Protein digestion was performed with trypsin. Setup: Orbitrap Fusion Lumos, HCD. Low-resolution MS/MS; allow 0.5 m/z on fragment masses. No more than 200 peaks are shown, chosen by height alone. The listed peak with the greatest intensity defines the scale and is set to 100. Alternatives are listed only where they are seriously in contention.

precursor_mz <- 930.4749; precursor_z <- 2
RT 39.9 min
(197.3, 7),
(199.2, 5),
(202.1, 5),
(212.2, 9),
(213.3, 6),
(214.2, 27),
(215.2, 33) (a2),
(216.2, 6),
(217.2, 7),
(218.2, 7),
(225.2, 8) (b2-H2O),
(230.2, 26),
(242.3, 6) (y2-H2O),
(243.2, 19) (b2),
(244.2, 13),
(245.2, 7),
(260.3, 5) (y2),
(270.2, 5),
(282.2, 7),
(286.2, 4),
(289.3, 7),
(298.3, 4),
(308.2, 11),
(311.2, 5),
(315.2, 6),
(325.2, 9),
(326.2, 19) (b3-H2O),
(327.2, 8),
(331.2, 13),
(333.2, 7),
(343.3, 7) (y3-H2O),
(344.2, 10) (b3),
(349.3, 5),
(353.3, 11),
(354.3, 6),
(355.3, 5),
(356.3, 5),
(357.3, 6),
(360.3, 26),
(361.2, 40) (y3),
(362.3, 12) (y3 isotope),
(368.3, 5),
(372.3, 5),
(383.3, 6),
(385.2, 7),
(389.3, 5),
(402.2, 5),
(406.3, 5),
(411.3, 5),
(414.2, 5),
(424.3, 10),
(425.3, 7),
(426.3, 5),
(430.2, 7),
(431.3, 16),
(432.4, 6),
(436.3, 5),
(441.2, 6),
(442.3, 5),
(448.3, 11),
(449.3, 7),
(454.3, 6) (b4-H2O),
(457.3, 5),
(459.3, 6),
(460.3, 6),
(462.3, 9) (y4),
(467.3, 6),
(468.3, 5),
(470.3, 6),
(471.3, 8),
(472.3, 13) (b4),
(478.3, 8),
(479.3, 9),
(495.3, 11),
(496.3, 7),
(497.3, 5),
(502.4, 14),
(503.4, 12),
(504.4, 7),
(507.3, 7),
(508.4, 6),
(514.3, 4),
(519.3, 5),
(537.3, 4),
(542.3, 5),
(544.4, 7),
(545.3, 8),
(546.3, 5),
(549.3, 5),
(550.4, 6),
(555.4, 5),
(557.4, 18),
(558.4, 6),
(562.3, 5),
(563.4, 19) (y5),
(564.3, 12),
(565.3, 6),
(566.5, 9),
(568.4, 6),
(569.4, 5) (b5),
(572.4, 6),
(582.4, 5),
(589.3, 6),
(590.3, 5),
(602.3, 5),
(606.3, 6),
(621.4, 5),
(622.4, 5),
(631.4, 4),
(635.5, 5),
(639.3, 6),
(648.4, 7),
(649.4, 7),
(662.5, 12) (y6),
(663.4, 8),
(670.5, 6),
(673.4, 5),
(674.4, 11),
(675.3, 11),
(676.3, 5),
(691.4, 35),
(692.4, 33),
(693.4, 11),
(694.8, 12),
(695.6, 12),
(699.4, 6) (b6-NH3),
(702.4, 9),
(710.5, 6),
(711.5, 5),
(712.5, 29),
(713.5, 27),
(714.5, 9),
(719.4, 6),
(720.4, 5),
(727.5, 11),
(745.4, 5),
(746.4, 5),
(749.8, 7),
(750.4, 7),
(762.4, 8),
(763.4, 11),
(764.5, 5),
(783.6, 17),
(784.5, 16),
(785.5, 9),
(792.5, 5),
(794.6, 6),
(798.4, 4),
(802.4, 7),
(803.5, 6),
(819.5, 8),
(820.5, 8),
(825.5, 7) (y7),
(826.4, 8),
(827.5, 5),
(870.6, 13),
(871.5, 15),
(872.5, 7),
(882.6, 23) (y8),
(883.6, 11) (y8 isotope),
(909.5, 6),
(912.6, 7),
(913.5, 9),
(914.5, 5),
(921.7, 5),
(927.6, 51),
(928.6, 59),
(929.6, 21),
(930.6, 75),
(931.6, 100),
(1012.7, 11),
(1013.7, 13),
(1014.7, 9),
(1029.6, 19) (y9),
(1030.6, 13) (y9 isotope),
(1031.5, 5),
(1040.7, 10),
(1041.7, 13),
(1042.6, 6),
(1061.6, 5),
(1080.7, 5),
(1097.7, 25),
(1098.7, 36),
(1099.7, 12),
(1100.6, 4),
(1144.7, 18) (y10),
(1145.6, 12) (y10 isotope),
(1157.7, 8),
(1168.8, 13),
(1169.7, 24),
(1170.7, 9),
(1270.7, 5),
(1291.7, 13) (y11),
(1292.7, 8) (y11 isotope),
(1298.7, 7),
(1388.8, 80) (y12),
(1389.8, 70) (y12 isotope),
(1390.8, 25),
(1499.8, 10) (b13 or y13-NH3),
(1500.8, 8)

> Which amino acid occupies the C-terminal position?
Lysine, i.e. K.

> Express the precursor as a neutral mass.
Neutral mass: 1858.935 Da; formula: (m/z − 1.00728) × 2.

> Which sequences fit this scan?
EITQPFDFGYVTTTLK
Chance of being right: 0.99